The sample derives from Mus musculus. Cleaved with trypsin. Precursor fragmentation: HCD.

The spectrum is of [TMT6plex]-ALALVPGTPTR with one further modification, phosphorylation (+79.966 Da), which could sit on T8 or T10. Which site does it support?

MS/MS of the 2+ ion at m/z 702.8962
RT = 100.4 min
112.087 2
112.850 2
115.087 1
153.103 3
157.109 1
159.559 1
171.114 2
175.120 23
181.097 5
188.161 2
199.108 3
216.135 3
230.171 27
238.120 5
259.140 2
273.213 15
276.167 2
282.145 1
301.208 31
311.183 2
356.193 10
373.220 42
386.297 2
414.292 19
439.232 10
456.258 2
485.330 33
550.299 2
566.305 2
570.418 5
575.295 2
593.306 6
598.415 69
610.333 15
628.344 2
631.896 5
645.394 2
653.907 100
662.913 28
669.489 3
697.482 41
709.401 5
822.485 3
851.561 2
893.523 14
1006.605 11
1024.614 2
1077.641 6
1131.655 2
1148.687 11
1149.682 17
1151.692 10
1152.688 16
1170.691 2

The ions y2 at 276.167 and y3 at 373.220 fit T8 and not T10. The site turns out to be T8: [TMT6plex]-ALALVPGT[Phospho]PTR.

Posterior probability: 0.99
Ions assigned: 112.087 is imm R-NH3, 157.109 is y1-H2O, 171.114 is int. PT-CO, 175.120 is y1, 181.097 is int. PT-H2O, 199.108 is int. PT, 230.171 is cleaved tag, 259.140 is y2-NH3, 273.213 is a1, 276.167 is y2, 301.208 is b1, 356.193 is y3-NH3, 373.220 is y3, 386.297 is a2, 414.292 is b2, 456.258 is y4-H3PO4, 485.330 is b3, 570.418 is a4, 598.415 is b4, 610.333 is y6-H3PO4, 653.907 is parent-H3PO4(2+), 669.489 is a5, 697.482 is b5, 709.401 is y7-H3PO4, 822.485 is y8-H3PO4, 851.561 is b7, 893.523 is y9-H3PO4, 1006.605 is y10-H3PO4